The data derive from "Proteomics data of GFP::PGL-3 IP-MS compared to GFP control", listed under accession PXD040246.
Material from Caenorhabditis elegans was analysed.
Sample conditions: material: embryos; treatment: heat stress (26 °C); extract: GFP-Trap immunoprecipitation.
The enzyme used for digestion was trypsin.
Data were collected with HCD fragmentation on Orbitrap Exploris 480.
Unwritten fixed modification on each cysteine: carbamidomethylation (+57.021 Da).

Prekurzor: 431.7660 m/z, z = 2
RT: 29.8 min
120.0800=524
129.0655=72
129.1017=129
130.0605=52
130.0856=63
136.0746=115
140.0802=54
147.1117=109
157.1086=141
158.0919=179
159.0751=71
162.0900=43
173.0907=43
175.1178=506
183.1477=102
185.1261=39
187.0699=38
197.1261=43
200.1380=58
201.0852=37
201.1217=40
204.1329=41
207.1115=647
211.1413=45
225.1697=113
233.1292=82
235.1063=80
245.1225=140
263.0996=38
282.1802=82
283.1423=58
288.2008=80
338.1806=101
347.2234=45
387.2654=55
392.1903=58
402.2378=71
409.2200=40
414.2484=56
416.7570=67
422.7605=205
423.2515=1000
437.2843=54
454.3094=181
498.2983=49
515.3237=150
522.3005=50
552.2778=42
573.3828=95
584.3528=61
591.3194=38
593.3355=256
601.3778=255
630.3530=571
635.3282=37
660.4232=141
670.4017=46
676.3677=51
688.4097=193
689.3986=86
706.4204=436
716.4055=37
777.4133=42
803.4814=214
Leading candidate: RLALFSR
Chance of being right: 99%
PTMs: none
Formula: C39H67N13O9
Theoretical neutral mass: 861.5185 Da
Mass error: -1.2 ppm
Backbone bonds with an ion: 6 of 6
Protein's organism: Caenorhabditis elegans
Labelled peaks: 175.1178 y1 +R; 409.2200 y3 +FS; 522.3005 y4 +L; 593.3355 y5 +A; 706.4204 y6 +L; 454.3094 b4; 601.3778 b5 +F; 688.4097 b6 +S; 157.1086 y1-H2O; 158.0919 y1-NH3; 245.1225 y2-NH3; 392.1903 y3-NH3; 689.3986 y6-NH3; 437.2843 b4-NH3; 584.3528 b5-NH3; 670.4017 b6-H2O; 573.3828 a5; 422.7605 precursor-H2O(2+); 423.2515 precursor-NH3(2+); 185.1261 LA internal; 207.1115 FS-CO internal; 235.1063 FS internal; 120.0800 immonium F